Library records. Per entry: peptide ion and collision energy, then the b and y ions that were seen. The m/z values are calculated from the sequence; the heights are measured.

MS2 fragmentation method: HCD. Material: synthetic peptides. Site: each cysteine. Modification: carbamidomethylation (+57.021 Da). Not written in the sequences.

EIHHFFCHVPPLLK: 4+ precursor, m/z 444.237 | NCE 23
147.113, 6 y1+
235.670, 3 y4++
243.134, 2 b2+
260.197, 4 y2+
284.197, 80 y5++
333.731, 4 y6++
370.164, 3 b8+++
373.281, 2 y3+
403.187, 4 b9+++
419.899, 2 y10+++
435.538, 2 b10+++
465.585, 2 y11+++
470.334, 19 y4+
482.276, 2 y8++
511.271, 11 y12+++
548.966, 2 y13+++
554.743, 35 b8++
567.386, 100 y5+
604.277, 8 b9++
629.344, 1 y10++
652.803, 2 b10++
666.455, 2 y6+
697.874, 2 y11++
757.872, 1 b12++
971.419, 4 b7+

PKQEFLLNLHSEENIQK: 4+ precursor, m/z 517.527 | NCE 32
147.113, 21 y1+
226.155, 13 b2+
275.171, 12 y2+
315.666, 15 b5++
354.214, 12 b3+
372.208, 8 b6++
388.255, 4 y3+
442.233, 2 y11+++
479.928, 1 y12+++
483.256, 14 b4+
485.771, 2 b8++
492.741, 37 y8++
502.298, 9 y4+
549.283, 20 y9++
606.304, 56 y10++
610.843, 2 b10++
630.325, 27 b5+
631.341, 17 y5+
657.350, 6 y16+++
662.846, 100 y11++
718.880, 4 b12++
719.388, 35 y12++
743.409, 27 b6+
760.384, 11 y6+
783.402, 8 b13++
792.923, 4 y13++
840.423, 15 b14++
847.416, 46 y7+
984.474, 27 y8+
1083.620, 2 b9+
1097.559, 2 y9+
1211.601, 3 y10+

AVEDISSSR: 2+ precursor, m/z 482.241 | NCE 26
171.113, 44 b2+
175.119, 1 y1+
262.151, 3 y2+
275.153, 2 y5++
300.155, 5 b3+
349.183, 10 y3+
397.188, 3 y7++
415.182, 10 b4+
436.215, 43 y4+
446.722, 4 y8++
528.266, 2 b5+
549.299, 20 y5+
664.326, 37 y6+
793.369, 100 y7+
892.437, 1 y8+

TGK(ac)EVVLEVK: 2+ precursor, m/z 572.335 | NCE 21
147.113, 23 y1+
159.076, 7 b2+
246.181, 37 y2+
329.182, 54 b3+
375.224, 24 y3+
458.225, 33 b4+
488.308, 33 y4+
493.300, 97 y8++
521.811, 20 y9++
557.293, 25 b5+
587.376, 46 y5+
656.361, 20 b6+
686.445, 49 y6+
769.445, 17 b7+
815.487, 100 y7+
898.488, 22 b8+
985.593, 13 y8+
997.556, 22 b9+
1042.614, 8 y9+

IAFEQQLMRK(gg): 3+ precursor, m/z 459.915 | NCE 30
185.128, 89 b2+
261.156, 26 y1+
332.197, 12 b3+
417.257, 48 y2+
459.253, 9 y6++
461.239, 11 b4+
523.774, 10 y7++
548.297, 100 y3+
589.298, 12 b5+
597.308, 18 y8++
661.381, 94 y4+
717.357, 11 b6+
789.440, 78 y5+
917.499, 58 y6+
1046.541, 24 y7+

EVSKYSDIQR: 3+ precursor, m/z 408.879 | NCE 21
152.092, 2 y2++
175.119, 9 y1+
208.634, 13 y3++
229.118, 4 b2+
266.148, 4 y4++
303.178, 78 y2+
309.664, 4 y5++
391.196, 9 y6++
416.262, 42 y3+
455.243, 14 y7++
498.759, 100 y8++
531.289, 41 y4+
548.293, 4 y9++
618.321, 17 y5+
781.384, 18 y6+

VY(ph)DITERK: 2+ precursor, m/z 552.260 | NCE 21
147.113, 24 y1+
303.214, 65 y2+
343.105, 76 b2+
381.211, 3 y6++
432.257, 26 y3+
458.132, 78 b3+
479.208, 13 b7++
502.726, 100 y7++
533.304, 97 y4+
571.216, 44 b4+
646.388, 45 y5+
672.264, 8 b5+
761.415, 85 y6+
801.307, 16 b6+
957.408, 27 b7+
1004.445, 18 y7+

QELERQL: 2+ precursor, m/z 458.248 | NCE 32
132.102, 6 y1+
258.108, 7 b2+
328.672, 6 b5++
329.698, 4 y5++
392.701, 55 b6++
416.262, 42 y3+
545.304, 79 y4+
656.336, 12 b5+
658.388, 100 y5+
787.431, 19 y6+

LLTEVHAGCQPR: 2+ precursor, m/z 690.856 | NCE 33
175.119, 5 y1+
227.175, 21 b2+
272.172, 9 y2+
328.223, 12 b3+
413.193, 35 y7++
457.266, 12 b4+
462.727, 15 y8++
527.248, 3 y9++
556.334, 2 b5+
560.261, 6 y4+
577.772, 34 y10++
617.282, 50 y5+
634.314, 14 y11++
688.320, 73 y6+
693.393, 10 b6+
764.430, 5 b7+
825.378, 100 y7+
924.447, 24 y8+
1053.489, 18 y9+
1154.537, 27 y10+

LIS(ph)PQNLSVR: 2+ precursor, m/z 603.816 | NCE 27
175.119, 12 y1+
227.175, 29 b2+
274.187, 4 y2+
361.219, 21 y3+
394.174, 45 b3+
407.233, 35 y7++
474.303, 14 y4+
490.732, 7 y8++
547.274, 10 y9++
588.346, 37 y5+
716.405, 12 y6+
813.458, 100 y7+
980.456, 58 y8+